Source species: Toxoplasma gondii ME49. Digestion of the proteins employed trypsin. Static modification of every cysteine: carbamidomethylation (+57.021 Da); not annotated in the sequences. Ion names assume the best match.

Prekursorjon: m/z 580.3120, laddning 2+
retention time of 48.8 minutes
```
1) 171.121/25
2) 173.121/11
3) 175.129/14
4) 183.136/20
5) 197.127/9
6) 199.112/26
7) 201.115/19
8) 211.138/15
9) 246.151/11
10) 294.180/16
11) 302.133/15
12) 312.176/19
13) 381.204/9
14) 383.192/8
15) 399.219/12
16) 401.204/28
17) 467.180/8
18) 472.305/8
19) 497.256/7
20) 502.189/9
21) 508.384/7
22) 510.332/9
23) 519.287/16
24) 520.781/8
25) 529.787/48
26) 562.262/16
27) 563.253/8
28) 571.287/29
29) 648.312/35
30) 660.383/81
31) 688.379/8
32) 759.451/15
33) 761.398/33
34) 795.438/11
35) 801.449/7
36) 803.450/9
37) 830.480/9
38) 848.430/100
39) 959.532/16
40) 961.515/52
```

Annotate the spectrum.
294.18 is b3-H2O+; 381.20 is y6++; 520.78 is y9-H2O++; 529.79 is y9++; 648.31 is y5+; 761.40 is y6+; 848.43 is y7+; 961.52 is y8+

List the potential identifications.
TPLSLECLAR (99%)

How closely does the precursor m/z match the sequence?
Compared with the calculated m/z (580.3106), the error amounts to +2.4 ppm.

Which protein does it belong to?
Uncharacterized protein (TGME49_214140, S8EW31), residues 1341 to 1350.

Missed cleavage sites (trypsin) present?
Missed cleavages: none.

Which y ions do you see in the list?
y5, y6, y7, y8 and y9.